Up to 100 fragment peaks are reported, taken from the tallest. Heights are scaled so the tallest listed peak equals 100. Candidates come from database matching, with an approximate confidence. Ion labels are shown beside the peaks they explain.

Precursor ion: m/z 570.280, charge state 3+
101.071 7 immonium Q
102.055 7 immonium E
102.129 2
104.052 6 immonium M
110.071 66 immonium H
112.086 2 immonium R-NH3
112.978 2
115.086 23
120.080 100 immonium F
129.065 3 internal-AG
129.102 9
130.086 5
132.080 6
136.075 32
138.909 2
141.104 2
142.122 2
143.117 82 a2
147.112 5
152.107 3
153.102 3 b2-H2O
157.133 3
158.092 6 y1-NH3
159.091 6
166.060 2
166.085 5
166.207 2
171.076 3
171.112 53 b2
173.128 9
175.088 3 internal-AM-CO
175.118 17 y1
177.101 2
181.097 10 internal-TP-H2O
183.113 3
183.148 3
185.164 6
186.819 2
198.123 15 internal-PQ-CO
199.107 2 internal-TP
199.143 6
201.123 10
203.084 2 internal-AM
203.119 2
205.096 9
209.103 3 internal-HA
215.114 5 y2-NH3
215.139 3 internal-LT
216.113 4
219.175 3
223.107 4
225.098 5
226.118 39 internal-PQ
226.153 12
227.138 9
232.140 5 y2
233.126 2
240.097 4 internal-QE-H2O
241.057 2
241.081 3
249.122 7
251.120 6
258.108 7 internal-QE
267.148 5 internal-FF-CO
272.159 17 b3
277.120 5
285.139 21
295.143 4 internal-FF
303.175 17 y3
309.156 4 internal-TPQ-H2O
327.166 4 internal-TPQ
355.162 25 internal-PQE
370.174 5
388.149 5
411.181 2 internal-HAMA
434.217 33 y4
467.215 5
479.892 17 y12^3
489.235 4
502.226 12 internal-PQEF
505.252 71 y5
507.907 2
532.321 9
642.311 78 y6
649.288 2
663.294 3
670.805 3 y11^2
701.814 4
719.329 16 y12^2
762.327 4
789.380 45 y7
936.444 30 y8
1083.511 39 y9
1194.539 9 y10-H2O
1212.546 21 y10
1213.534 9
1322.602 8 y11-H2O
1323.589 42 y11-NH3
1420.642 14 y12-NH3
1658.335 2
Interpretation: GLTPQEFFFHAMAGR
Conf.: secure, 99%
Runners-up: n/a
PTMs: none; Molecular formula: C79H113N21O20S; Matched intensity: 76%; Bonds covered: 13 of 14

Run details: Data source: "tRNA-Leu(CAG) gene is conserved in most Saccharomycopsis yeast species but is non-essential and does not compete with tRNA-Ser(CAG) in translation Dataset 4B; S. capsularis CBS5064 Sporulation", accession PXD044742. Sample: Saccharomycopsis capsularis. Sample details: strain: CBS 5064; material: cells; treatment: sporulation conditions; medium: YM agar; time: 24 days at 25 °C. Enzyme used for proteolysis: trypsin. Measurements were performed with Q Exactive as the instrument. The peak lists were processed by MaxQuant, which moves fragments of known charge to their 1+ m/z.